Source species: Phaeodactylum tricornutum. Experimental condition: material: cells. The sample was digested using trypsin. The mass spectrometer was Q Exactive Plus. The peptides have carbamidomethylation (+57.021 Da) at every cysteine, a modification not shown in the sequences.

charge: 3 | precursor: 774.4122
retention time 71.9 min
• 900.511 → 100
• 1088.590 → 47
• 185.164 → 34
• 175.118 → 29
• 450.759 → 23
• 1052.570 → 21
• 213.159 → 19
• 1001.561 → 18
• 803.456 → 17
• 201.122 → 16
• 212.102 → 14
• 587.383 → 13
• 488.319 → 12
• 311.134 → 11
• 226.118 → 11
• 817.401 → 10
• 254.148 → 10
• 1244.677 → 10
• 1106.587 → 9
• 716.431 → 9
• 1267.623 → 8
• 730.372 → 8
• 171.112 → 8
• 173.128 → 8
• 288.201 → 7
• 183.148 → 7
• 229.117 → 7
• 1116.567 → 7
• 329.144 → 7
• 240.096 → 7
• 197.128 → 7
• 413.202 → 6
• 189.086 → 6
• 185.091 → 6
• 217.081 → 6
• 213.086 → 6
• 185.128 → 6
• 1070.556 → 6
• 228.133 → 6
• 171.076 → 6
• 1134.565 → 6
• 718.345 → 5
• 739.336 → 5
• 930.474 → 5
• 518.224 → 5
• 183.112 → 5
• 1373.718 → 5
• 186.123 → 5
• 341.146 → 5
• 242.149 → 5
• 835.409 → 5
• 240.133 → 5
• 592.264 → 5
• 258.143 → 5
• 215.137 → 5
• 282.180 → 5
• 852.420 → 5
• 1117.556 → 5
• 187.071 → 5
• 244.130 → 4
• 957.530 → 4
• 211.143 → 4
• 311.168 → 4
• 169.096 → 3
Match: VLSETFASLEGVSTPSEVSLLR
Match probability: 99%
Alternatives: none close
Mods: none; Calculated monoisotopic mass: 2320.2162 Da; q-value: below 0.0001; Source protein: TATA-binding protein interacting (TIP20) domain-containing protein (PTTT1_LOCUS8438, A0A8J9X1Z0); Protein positions: 1008-1029; Residues the ladder does not order: V1-L2, S3-S8, S19-L20
Ion assignments:
y8: 900.511
y10: 1088.590
a2: 185.164
y1: 175.118
y8++: 450.759
b2: 213.159
y9: 1001.561
y7: 803.456
int(LS): 201.122
y5: 587.383
y4: 488.319
int(GVS-H2O): 226.118
b8-H2O: 817.401
y12: 1244.677
y6: 716.431
b7-H2O: 730.372
int(LS-CO): 173.128
y2: 288.201
int(EV): 229.117
b11-H2O: 1116.567
int(PSEV): 413.202
int(ST): 189.086
int(PS): 185.091
int(SE): 217.081
int(ST-H2O): 171.076
b11: 1134.565
int(LS-H2O): 183.112
y13: 1373.718
b8: 835.409
b3-H2O: 282.180
int(EG): 187.071
int(GVS): 244.130